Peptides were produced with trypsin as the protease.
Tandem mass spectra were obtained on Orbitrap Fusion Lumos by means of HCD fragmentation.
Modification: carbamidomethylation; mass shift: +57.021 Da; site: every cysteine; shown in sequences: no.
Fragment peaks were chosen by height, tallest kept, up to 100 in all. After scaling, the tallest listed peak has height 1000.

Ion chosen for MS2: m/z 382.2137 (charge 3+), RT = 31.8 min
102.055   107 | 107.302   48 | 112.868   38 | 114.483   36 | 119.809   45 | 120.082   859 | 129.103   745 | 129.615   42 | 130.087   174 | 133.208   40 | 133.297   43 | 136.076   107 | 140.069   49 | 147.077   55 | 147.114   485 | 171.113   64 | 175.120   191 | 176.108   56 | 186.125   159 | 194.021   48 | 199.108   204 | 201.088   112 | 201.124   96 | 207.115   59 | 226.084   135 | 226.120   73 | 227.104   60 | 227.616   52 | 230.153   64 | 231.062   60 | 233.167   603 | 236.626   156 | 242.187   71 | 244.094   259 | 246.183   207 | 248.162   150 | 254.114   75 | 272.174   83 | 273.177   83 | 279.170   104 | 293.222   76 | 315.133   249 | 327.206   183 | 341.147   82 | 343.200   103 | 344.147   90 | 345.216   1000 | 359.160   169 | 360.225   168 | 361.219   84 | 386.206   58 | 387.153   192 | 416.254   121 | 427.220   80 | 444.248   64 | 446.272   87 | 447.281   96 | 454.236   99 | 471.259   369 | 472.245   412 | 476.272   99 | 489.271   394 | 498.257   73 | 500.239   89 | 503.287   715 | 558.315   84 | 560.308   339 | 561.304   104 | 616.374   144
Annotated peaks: [(147.114, "y1"), (246.183, "y2"), (360.225, "y3"), (489.271, "y4"), (560.308, "y5"), (242.187, "b2"), (472.245, "b4"), (236.626, "b4(2+)"), (129.103, "y1-H2O"), (130.087, "y1-NH3"), (343.200, "y3-NH3"), (471.259, "y4-H2O"), (454.236, "b4-H2O"), (444.248, "a4"), (315.133, "AEN internal"), (344.147, "DDL internal"), (359.160, "KDD internal"), (102.055, "Imm-E")]
Matches:
#1 LKDDLAENVK (very high)
Formula: C49H85N13O18 | Theoretical neutral mass: 1143.6136 Da | Precursor mass error: +5.0 ppm | Explained intensity: 37% | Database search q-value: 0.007 | Precursor neutral mass: 1143.619 Da